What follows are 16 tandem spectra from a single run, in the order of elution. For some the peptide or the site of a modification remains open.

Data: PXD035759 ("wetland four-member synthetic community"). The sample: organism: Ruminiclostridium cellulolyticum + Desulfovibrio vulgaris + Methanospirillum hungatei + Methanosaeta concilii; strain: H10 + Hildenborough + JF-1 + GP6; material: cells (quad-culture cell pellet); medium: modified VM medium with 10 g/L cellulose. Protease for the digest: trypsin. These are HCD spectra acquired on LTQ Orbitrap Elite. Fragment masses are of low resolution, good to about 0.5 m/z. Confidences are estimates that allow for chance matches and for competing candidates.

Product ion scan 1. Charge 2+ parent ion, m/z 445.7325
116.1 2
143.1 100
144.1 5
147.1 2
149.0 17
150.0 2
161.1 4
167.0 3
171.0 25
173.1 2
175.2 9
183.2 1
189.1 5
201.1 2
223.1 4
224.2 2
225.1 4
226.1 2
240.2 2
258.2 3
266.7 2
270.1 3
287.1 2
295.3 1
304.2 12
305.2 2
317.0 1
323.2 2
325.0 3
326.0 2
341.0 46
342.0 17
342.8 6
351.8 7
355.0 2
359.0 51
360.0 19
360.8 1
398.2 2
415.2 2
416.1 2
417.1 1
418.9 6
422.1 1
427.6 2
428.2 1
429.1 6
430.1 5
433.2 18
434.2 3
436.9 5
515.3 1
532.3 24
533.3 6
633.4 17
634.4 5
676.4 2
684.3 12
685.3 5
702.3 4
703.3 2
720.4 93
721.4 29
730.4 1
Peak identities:
143.1 → a2
171.0 → b2
175.2 → y1
240.2 → b3-H2O
258.2 → b3
266.7 → y4(2+)
304.2 → y2
433.2 → y3
434.2 → y3 M+1
436.9 → precursor-H2O(2+)
532.3 → y4
533.3 → y4 M+1
633.4 → y5
634.4 → y5 M+1
702.3 → y6-H2O
720.4 → y6
721.4 → y6 M+1
ID: GISTVEQ[+0.9840]R
P(correct): 0.99
Alternative assignments: none
Mods: deamidation on Q7
Chemical formula: C36H63N11O15
Bond coverage: 6 of 7
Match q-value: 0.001
Source protein: Endoglucanase F (celCCF, P37698)
Organism: Ruminiclostridium cellulolyticum

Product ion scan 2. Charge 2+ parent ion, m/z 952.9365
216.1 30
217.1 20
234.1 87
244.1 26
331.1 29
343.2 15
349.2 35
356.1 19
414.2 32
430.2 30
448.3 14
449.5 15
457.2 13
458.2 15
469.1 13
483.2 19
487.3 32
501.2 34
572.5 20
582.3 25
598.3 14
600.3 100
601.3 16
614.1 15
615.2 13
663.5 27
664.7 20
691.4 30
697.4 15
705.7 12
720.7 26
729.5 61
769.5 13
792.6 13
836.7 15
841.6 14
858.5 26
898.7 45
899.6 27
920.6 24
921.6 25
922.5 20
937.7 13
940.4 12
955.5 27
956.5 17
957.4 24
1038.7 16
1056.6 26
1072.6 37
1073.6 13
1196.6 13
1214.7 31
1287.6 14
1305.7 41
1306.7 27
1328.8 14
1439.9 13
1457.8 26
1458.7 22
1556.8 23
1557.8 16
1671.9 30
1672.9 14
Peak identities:
216.1 → y2-H2O
234.1 → y2
331.1 → y3-H2O
349.2 → y3
430.2 → y4-H2O
448.3 → y4
487.3 → b5
572.5 → a6 or b11(2+)
600.3 → b6
601.3 → b6 M+1
691.4 → y6
697.4 → b7
729.5 → b14(2+)
955.5 → b9
956.5 → b9 M+1
1056.6 → b10
1196.6 → b12-H2O
1214.7 → b12
1287.6 → y12-H2O
1305.7 → y12
1306.7 → y12 M+1
1328.8 → b13
1457.8 → b14
1458.7 → b14 M+1
1556.8 → b15
1557.8 → b15 M+1
1671.9 → b16
1672.9 → b16 M+1
ID: VSKGDLPQ[+0.9840]ETSANEVDSQ
P(correct): 0.95
Alternative assignments: none
Mods: deamidation on Q8
Chemical formula: C77H125N21O35
Bond coverage: 10 of 17
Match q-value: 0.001
Source protein: Transcription antitermination protein NusB (nusB, B8I3B0)
Organism: Ruminiclostridium cellulolyticum

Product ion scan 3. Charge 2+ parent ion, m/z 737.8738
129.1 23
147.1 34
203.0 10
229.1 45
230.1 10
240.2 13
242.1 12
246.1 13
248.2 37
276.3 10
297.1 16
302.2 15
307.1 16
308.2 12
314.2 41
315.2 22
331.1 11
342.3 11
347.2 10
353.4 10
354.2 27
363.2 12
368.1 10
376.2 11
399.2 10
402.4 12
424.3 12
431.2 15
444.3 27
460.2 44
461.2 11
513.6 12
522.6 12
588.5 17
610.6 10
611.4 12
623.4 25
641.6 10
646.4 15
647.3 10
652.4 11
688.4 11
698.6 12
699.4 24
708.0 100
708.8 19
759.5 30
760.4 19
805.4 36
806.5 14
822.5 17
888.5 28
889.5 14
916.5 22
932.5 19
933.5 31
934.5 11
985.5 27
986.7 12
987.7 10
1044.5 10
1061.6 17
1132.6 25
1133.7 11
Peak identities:
129.1 → y1-H2O
147.1 → y1
229.1 → b3
248.2 → y2
314.2 → a4
342.3 → b4
363.2 → y3
460.2 → y4
623.4 → y5
652.4 → b6
805.4 → y7-NH3
806.5 → y7-NH3 M+1
822.5 → y7
985.5 → y8
986.7 → y8 M+1
1132.6 → y9
1133.7 → y9 M+1
ID: GGNIFYAKYPDTK selected as M+1
P(correct): 0.99
Alternative assignments: none
Mods: none
Chemical formula: C69H100N16O20
Bond coverage: 9 of 12
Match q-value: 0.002
Source protein: DUF4340 domain-containing protein (Ccel_0298, B8I5A5)
Organism: Ruminiclostridium cellulolyticum

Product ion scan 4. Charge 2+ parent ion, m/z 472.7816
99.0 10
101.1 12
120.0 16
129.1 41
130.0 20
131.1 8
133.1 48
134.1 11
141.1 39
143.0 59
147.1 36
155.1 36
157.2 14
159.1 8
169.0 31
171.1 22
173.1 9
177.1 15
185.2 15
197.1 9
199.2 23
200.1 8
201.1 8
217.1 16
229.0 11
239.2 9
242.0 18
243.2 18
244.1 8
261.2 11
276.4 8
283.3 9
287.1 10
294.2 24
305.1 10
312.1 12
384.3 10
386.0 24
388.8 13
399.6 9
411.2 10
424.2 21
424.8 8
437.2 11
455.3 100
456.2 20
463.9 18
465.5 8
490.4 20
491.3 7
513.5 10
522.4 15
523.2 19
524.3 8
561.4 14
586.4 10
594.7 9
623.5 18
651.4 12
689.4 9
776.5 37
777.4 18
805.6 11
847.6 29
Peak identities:
120.0 → immonium F
129.1 → y1-H2O
141.1 → a2
147.1 → y1
169.0 → b2
294.2 → y2
384.3 → b4
388.8 → y7(2+)
437.2 → b5-H2O
455.3 → b5
456.2 → b5 M+1
463.9 → precursor-H2O(2+)
490.4 → y4
491.3 → y4 M+1
561.4 → y5
651.4 → b7
689.4 → y6
776.5 → y7
777.4 → y7 M+1
847.6 → y8
ID: PASKAPVFK
P(correct): 0.99
Alternative assignments: none
Mods: none
Chemical formula: C45H73N11O11
Bond coverage: 7 of 8
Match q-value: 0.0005
Source protein: Histone family protein DNA-binding protein (Ccel_2424, B8I5L8)
Organism: Ruminiclostridium cellulolyticum

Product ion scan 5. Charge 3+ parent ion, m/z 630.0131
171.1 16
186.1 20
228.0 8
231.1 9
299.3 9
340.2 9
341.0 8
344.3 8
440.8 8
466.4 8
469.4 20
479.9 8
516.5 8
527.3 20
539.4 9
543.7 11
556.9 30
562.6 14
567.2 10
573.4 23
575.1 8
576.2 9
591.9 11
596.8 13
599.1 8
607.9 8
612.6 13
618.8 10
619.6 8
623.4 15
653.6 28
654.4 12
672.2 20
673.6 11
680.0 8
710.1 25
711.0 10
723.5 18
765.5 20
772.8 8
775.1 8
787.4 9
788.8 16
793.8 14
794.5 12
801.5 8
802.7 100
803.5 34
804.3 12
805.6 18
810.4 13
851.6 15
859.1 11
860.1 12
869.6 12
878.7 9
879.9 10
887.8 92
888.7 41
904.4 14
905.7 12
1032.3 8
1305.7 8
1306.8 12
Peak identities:
171.1 → b2
469.4 → b5
516.5 → y14(3+)
543.7 → b11(2+) or y10-H2O(2+)
596.8 → y11(2+)
653.6 → y12(2+)
710.1 → y13(2+)
801.5 → y7
802.7 → y15(2+)
805.6 → b16-H2O(2+)
859.1 → y16(2+)
887.8 → y17(2+)
1305.7 → y12
ID: IGIGQINSSDTEGLNKIK selected as M+1
P(correct): 0.99
Alternative assignments: none
Mods: none
Chemical formula: C80H139N23O29
Bond coverage: 8 of 17
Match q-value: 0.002
Source protein: inorganic diphosphatase (Ccel_0248, B8I555)
Organism: Ruminiclostridium cellulolyticum

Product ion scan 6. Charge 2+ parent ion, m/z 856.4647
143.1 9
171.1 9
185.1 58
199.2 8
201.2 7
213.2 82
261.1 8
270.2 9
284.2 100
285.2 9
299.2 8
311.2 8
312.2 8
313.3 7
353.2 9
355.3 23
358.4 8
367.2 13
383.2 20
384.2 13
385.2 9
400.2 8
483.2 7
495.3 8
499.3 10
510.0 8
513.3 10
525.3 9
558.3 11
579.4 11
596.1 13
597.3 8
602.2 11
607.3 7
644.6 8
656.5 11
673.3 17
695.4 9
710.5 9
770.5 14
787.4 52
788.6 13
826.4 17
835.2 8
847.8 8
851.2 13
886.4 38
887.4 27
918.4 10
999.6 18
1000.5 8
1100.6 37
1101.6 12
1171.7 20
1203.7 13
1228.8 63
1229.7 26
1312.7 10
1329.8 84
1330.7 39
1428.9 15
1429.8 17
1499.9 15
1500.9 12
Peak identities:
185.1 → a2
213.2 → b2
261.1 → y2
284.2 → b3
355.3 → a4
383.2 → b4
513.3 → a6
558.3 → y5
656.5 → y13-H2O(2+) or y6-NH3
673.3 → y6
695.4 → b8-H2O
770.5 → y7-NH3
787.4 → y7
788.6 → y7 M+1
886.4 → y8
887.4 → y8 M+1
999.6 → y9
1000.5 → y9 M+1
1100.6 → y10
1101.6 → y10 M+1
1171.7 → y11
1228.8 → y12
1229.7 → y12 M+1
1312.7 → y13-NH3
1329.8 → y13
1330.7 → y13 M+1
1428.9 → y14
1429.8 → y14 M+1
1499.9 → y15
1500.9 → y15 M+1
ID: VIAVTGATLVNDD[-18.0106]SLNK
P(correct): 0.50
Alternative assignments: VIAVTGATLVNDDS[-18.0106]LNK (confidence 0.25); VIAVTGATLVND[-18.0106]DSLNK (confidence 0.15)
The site of the modification is ambiguous.
Source protein: SLH domain-containing protein (Ccel_3398, B8I1Q1)
Organism: Ruminiclostridium cellulolyticum

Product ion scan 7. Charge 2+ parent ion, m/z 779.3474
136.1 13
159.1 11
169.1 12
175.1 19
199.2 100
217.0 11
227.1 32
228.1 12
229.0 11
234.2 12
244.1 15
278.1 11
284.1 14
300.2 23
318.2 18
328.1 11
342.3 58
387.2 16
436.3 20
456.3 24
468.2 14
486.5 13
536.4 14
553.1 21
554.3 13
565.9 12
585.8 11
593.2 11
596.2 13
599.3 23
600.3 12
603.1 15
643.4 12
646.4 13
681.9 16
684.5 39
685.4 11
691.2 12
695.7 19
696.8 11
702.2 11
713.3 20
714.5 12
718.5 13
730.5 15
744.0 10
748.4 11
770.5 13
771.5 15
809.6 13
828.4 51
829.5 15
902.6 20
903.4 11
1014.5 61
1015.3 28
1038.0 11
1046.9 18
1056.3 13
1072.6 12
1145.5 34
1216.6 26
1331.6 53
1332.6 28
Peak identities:
136.1 → immonium Y
159.1 → immonium W
199.2 → a2
227.1 → b2
234.2 → y2
342.3 → b3
436.3 → y4
599.3 → y5
600.3 → y5 M+1
713.3 → y6
714.5 → y6 M+1
730.5 → b6
770.5 → precursor-H2O(2+)
828.4 → y7
829.5 → y7 M+1
1014.5 → y8
1015.3 → y8 M+1
1145.5 → y9
1216.6 → y10
1331.6 → y11
1332.6 → y11 M+1
ID: LLDAMWN[+0.9840]NYSDSK
P(correct): 0.50
Alternative assignments: LLDAMWNN[+0.9840]YSDSK (confidence 0.45)
The site of the modification is ambiguous.
Source protein: Endoglucanase F (celCCF, P37698)
Organism: Ruminiclostridium cellulolyticum

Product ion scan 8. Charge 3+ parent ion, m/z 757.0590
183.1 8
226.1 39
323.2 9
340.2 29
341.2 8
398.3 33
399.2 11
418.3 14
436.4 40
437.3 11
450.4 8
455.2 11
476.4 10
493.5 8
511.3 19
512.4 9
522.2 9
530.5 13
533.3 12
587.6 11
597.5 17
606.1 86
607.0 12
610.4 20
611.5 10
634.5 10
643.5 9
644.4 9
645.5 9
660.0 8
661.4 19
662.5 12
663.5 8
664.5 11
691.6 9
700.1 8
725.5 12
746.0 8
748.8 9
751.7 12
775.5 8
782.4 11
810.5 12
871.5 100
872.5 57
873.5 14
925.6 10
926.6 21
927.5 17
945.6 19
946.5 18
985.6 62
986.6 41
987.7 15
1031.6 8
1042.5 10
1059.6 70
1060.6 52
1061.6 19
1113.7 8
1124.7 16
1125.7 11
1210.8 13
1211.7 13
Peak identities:
398.3 → b3
399.2 → b3 M+1
418.3 → y4
436.4 → y8(2+)
511.3 → b4
530.5 → b9(2+)
533.3 → y5
606.1 → y11(2+)
610.4 → b5
611.5 → b5 M+1
644.4 → y6-NH3
661.4 → y6
700.1 → b12(2+)
725.5 → b6
748.8 → b13(2+)
782.4 → b7
871.5 → y8
872.5 → y8 M+1
926.6 → b16(2+)
945.6 → b8
985.6 → y9
986.6 → y9 M+1
1031.6 → a9
1042.5 → b9-NH3
1059.6 → b9
1060.6 → b9 M+1
1113.7 → y10
1210.8 → y11
1211.7 → y11 M+1
ID: IFHIVDGYNPQNPIQDGTIK
P(correct): 0.99
Alternative assignments: none
Mods: none
Chemical formula: C103H157N27O31
Bond coverage: 14 of 19
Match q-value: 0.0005
Source protein: Extracellular solute-binding protein family 1 (Ccel_2112, B8I424)
Organism: Ruminiclostridium cellulolyticum

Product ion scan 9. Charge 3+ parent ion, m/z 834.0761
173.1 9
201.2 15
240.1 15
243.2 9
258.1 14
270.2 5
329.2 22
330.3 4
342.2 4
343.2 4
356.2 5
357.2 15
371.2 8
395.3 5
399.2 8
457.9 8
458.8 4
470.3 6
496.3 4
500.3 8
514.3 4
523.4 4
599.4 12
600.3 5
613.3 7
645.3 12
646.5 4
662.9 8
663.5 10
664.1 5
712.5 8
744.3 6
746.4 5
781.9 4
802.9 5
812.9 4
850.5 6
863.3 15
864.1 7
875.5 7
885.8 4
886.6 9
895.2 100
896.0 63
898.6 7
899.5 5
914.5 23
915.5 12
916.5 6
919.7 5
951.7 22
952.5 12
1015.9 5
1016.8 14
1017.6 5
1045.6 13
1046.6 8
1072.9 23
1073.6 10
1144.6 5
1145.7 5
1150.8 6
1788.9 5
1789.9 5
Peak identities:
173.1 → a2
201.2 → b2
240.1 → b3-H2O
258.1 → b3
329.2 → a4
357.2 → b4
395.3 → y3
457.9 → y8(2+)
470.3 → b5
523.4 → y9(2+)
599.4 → b6
600.3 → b6 M+1
613.3 → b12(2+)
645.3 → y5
646.5 → y5 M+1
712.5 → b7
781.9 → y14(2+)
895.2 → y16(2+)
914.5 → y8
915.5 → y8 M+1
919.7 → b18-H2O(2+)
951.7 → y17(2+)
1015.9 → y18(2+)
1045.6 → y9
1046.6 → y9 M+1
1072.9 → y19(2+)
1144.6 → y10
1150.8 → y21(2+)
1788.9 → y16
1789.9 → y16 M+1
ID: VTGVIEIPEGTEMVMPGDHITM[+15.9949]K
P(correct): 0.98
Alternative assignments: none
Mods: oxidation on M22
Chemical formula: C107H178N26O36S3
Bond coverage: 13 of 22
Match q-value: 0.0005
Source protein: Elongation factor Tu (tuf, B8I5N8)
Organism: Ruminiclostridium cellulolyticum

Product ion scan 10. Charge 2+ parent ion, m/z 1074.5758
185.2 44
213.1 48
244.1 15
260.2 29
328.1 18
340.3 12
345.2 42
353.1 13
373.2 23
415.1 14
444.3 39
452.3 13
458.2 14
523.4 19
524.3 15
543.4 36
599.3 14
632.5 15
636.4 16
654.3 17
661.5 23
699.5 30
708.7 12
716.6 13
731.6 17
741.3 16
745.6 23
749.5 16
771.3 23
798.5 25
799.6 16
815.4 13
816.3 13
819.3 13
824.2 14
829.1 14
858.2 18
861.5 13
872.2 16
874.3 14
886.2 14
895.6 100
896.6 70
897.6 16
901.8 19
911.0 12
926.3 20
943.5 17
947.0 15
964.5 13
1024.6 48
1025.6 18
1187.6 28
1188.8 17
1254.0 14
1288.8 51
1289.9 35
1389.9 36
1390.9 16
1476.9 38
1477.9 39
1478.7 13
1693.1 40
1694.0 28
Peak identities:
185.2 → a2
213.1 → b2
260.2 → y2
328.1 → b3
373.2 → y3
444.3 → y4
543.4 → y5
654.3 → b6-H2O
699.5 → y7
741.3 → b7-H2O
798.5 → y8
799.6 → y8 M+1
895.6 → y9
896.6 → y9 M+1
911.0 → y17(2+)
943.5 → b9-H2O
1024.6 → y10
1025.6 → y10 M+1
1187.6 → y11
1188.8 → y11 M+1
1288.8 → y12
1289.9 → y12 M+1
1389.9 → y13
1390.9 → y13 M+1
1476.9 → y14
1477.9 → y14 M+1
1693.1 → y16
1694.0 → y16 M+1
ID: LVDQN[+0.9840]TSTTYEPVGVVAIIK
P(correct): 0.75
Alternative assignments: LVDQ[+0.9840]NTSTTYEPVGVVAIIK (confidence 0.20)
The site of the modification is ambiguous.
Source protein: Uncharacterized protein (Ccel_2201, B8I4N9)
Organism: Ruminiclostridium cellulolyticum

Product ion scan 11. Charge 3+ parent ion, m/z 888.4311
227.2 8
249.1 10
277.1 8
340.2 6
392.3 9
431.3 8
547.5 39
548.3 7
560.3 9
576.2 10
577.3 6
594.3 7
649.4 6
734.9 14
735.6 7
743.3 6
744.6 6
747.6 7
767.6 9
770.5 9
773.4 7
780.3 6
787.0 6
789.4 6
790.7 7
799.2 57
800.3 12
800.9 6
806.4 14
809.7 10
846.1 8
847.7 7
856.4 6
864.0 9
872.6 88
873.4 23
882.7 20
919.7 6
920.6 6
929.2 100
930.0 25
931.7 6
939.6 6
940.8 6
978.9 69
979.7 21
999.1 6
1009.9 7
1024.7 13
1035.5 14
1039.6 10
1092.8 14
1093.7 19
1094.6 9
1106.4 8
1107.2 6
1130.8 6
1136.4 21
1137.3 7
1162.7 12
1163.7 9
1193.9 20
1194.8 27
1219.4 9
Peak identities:
249.1 → a2
277.1 → b2
392.3 → b3
547.5 → y10(2+)
576.2 → b5-H2O or y16-H2O(3+)
594.3 → b5
734.9 → y13(2+)
770.5 → y14(2+)
799.2 → y15(2+)
806.4 → b7
872.6 → y16(2+)
929.2 → y17(2+)
978.9 → y18(2+)
1035.5 → y19(2+)
1092.8 → y20(2+)
1093.7 → y10
1094.6 → y10 M+1
1136.4 → y21(2+)
1193.9 → y22(2+)
ID: FEDSDIVIFGAPYDGTTTFRPGTR selected as M+1
P(correct): 0.99
Alternative assignments: none
Mods: none
Chemical formula: C120H176N30O39
Bond coverage: 11 of 23
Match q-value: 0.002
Source protein: Agmatinase (Ccel_2434, B8I5M8)
Organism: Ruminiclostridium cellulolyticum

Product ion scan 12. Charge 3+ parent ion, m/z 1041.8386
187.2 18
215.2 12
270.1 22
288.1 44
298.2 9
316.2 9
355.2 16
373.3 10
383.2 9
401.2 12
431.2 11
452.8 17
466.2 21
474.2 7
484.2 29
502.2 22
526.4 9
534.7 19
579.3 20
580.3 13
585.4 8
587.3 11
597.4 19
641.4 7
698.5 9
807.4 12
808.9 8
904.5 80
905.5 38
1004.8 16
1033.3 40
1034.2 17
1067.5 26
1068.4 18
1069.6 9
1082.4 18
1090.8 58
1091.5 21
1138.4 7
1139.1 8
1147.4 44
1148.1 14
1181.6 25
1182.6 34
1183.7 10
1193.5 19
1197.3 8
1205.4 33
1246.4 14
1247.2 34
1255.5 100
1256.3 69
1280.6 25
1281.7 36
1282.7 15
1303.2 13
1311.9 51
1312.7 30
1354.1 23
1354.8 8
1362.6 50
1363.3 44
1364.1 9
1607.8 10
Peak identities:
187.2 → b2
270.1 → b3-H2O
288.1 → b3
373.3 → a4
383.2 → b4-H2O
401.2 → b4
452.8 → y8(2+)
474.2 → a5
484.2 → b5-H2O
502.2 → b5
587.3 → y5
597.4 → b6-H2O
807.4 → y7
904.5 → y8
905.5 → y8 M+1
1004.8 → y18(2+)
1033.3 → y19(2+)
1067.5 → y9
1068.4 → y9 M+1
1090.8 → y20(2+)
1147.4 → y21(2+)
1181.6 → y10
1255.5 → y23(2+)
1280.6 → y11
1311.9 → y24(2+)
1362.6 → y25(2+)
1607.8 → y14
ID: ADTITITDLN[+0.9840]GTEGLNNVVNYPGYGAHFR
P(correct): 0.50
Alternative assignments: ADTITITDLNGTEGLNNVVN[+0.9840]YPGYGAHFR (confidence 0.40)
The site of the modification is ambiguous.
Source protein: Peptidase domain protein (Ccel_2583, B8I6R9)
Organism: Ruminiclostridium cellulolyticum

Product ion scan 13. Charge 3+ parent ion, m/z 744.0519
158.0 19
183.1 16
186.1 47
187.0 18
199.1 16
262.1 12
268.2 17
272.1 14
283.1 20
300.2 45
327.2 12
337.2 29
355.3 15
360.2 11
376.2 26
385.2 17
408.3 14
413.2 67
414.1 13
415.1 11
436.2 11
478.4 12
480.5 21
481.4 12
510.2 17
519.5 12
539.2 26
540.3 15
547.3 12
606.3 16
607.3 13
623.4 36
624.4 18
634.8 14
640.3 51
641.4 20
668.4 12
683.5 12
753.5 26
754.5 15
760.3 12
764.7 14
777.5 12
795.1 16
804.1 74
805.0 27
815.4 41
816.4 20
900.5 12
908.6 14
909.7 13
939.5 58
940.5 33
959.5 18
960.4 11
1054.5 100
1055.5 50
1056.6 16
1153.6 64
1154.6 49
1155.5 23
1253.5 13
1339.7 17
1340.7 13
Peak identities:
158.0 → a2
186.1 → b2
262.1 → y2
272.1 → a3
283.1 → b3-NH3
300.2 → b3
376.2 → y3
385.2 → a4
413.2 → b4
414.1 → b4 M+1
480.5 → b10-H2O(2+)
510.2 → b5
539.2 → y4
606.3 → b6-NH3
623.4 → b6
624.4 → b6 M+1
640.3 → y5
641.4 → y5 M+1
753.5 → y6
754.5 → y6 M+1
777.5 → b8
804.1 → y15(2+)
939.5 → y8
940.5 → y8 M+1
959.5 → b10-H2O
960.4 → b10-H2O M+1
1054.5 → y9
1055.5 → y9 M+1
1153.6 → y10
1154.6 → y10 M+1
1339.7 → y12
1340.7 → y12 M+1
ID: NANLPLPGLSVVDGELTYNDK selected as M+1
P(correct): 0.99
Alternative assignments: none
Mods: none
Chemical formula: C98H157N25O34
Bond coverage: 15 of 20
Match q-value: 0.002
Source protein: SMC domain protein (Ccel_3310, B8I143)
Organism: Ruminiclostridium cellulolyticum

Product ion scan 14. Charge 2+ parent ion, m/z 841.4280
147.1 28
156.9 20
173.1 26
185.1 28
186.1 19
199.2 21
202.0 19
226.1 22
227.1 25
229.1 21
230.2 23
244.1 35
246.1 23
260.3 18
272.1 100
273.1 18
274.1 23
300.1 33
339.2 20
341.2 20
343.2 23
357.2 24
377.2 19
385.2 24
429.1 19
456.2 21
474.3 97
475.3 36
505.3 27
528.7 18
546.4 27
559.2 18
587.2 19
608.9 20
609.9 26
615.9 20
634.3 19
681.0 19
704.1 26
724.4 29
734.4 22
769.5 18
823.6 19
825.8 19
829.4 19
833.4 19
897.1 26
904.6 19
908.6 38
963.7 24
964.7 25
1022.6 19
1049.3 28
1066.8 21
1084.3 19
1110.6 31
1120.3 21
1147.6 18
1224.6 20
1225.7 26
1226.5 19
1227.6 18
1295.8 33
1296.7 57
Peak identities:
147.1 → y1
173.1 → b2
244.1 → a3
260.3 → y2
272.1 → b3
357.2 → a4
385.2 → b4
456.2 → b5
505.3 → y4
734.4 → y6
833.4 → b8
1224.6 → y10
1295.8 → y11
ID: DGVIADFDITQNMIK selected as M+2
P(correct): 0.65
Alternative assignments: DGVIADFDITQ[+0.9840]NMIK selected as M+1 (confidence 0.20)
The extra dalton could be deamidation or an isotope peak.
Source protein: Cell shape-determining protein MreB (mreB, B8I6P9)
Organism: Ruminiclostridium cellulolyticum

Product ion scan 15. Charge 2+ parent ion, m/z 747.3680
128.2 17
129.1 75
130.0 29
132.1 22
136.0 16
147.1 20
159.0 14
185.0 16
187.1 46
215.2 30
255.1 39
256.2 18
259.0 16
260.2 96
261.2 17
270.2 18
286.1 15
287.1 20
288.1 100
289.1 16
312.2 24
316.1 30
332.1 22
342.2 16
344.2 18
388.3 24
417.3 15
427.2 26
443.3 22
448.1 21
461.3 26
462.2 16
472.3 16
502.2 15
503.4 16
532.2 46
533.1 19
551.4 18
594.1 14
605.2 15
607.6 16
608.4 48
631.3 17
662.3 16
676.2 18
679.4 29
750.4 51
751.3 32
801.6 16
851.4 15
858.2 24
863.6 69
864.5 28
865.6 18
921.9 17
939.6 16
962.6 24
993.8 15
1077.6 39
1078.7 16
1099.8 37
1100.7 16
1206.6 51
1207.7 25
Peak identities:
129.1 → y1-H2O
147.1 → y1
159.0 → immonium W
260.2 → a2
270.2 → b2-H2O
288.1 → b2
332.1 → y3
417.3 → b3
443.3 → y4-H2O
461.3 → y4
532.2 → b4
533.1 → b4 M+1
608.4 → y5
631.3 → b5
662.3 → y6-NH3
679.4 → y6
750.4 → y7
751.3 → y7 M+1
863.6 → y8
864.5 → y8 M+1
962.6 → y9
1077.6 → y10
1078.7 → y10 M+1
1206.6 → y11
1207.7 → y11 M+1
ID: TWEDVIAAFQ[+0.9840]NAK
P(correct): 0.95
Alternative assignments: none
Mods: deamidation on Q10
Chemical formula: C68H100N16O22
Bond coverage: 10 of 12
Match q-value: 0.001
Source protein: Extracellular solute-binding protein family 1 (Ccel_2112, B8I424)
Organism: Ruminiclostridium cellulolyticum

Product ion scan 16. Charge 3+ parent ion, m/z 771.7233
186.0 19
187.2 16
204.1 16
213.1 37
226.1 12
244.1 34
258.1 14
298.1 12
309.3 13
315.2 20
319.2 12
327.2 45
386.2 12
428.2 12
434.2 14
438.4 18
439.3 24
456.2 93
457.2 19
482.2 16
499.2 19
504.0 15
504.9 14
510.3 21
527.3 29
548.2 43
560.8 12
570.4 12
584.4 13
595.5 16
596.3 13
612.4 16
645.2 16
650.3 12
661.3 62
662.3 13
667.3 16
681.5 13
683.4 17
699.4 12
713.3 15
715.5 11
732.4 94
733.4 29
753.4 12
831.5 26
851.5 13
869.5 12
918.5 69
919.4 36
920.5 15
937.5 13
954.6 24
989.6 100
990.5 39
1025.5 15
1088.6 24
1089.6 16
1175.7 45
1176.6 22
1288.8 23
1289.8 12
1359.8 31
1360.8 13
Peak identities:
204.1 → y2
213.1 → b2
309.3 → b3-H2O
319.2 → y3
327.2 → b3
428.2 → a4
434.2 → y4
439.3 → b4-NH3
456.2 → b4
457.2 → b4 M+1
499.2 → a5
510.3 → b5-NH3
527.3 → b5
548.2 → y5
560.8 → b11-H2O(2+)
584.4 → b6
645.2 → y13(2+)
661.3 → y6
662.3 → y6 M+1
713.3 → b7
732.4 → y7
733.4 → y7 M+1
831.5 → y8
918.5 → y9
919.4 → y9 M+1
937.5 → b9-NH3
954.6 → b9
989.6 → y10
990.5 → y10 M+1
1025.5 → b10
1088.6 → y11
1089.6 → y11 M+1
1175.7 → y12
1176.6 → y12 M+1
1288.8 → y13
1289.8 → y13 M+1
1359.8 → y14
1360.8 → y14 M+1
ID: [+27.9949]-LANEAGEQIALSVASVALNDDGK
P(correct): 0.80
Alternative assignments: none